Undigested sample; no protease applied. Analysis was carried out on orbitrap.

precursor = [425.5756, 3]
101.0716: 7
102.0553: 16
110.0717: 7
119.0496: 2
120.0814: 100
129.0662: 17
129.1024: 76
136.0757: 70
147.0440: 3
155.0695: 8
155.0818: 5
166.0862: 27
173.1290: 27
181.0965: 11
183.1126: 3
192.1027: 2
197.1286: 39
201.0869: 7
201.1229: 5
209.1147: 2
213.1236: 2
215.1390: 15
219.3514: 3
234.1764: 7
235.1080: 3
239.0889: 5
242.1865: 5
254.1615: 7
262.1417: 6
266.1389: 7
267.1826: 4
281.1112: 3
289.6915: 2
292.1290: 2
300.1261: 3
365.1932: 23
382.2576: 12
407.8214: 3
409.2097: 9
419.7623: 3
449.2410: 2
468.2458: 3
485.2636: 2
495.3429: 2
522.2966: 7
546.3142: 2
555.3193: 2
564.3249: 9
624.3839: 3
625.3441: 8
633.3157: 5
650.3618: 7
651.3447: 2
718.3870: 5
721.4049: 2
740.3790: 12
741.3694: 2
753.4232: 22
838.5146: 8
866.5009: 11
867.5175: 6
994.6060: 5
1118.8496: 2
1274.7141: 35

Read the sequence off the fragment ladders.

Precursor at m/z 425.5756 and 3+, hence neutral mass 1273.705 Da.

y series, C-terminal residue first, counted from water plus a proton (19.018):
y1 166.0862: +147.0684 = F
y2 281.1112: +115.0250 = D
y3 409.2097: +128.0985 = K
y4 522.2966: +113.0869 = L/I
y5 651.3447: +129.0481 = E
From the last y ion up to MH+: 623.37 = a stretch that the mass alone does not identify

b series | from N-terminus | start H+ (1.007):
b2 254.1615: +253.1542 = possibly P + R (order not shown)
b3 382.2576: +128.0961 = K
b4 495.3429: +113.0853 = L/I
b5 624.3839: +129.0410 = E
b6 753.4232: +129.0393 = E
b7 866.5009: +113.0777 = L/I
b8 994.6060: +128.1051 = K
Gap from the last b ion to MH+ - H2O: 262.10 = possibly D + F, or M + M (order not shown)

Combined: <253.1542>KLEELKDF. These steps give only the mass of each gap. L = Leu or Ile.

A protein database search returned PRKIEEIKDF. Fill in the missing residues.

PR weighs 253.154, for the gap of 253.1542.
Total: 1273.703 Da calculated, 1273.705 Da from the precursor.

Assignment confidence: almost certain
Identified fragments: y1 166.0862; y2 281.1112; y3 409.2097; y4 522.2966; y5 651.3447; b2 254.1615; b3 382.2576; b4 495.3429; b5 624.3839; b6 753.4232; b7 866.5009; b8 994.6060; b9²⁺ 555.3193; y5-H2O 633.3157; b9-H2O²⁺ 546.3142; a7 838.5146; precursor 1274.7141; IEEI internal 485.2636; immonium E 102.0553; immonium F 120.0814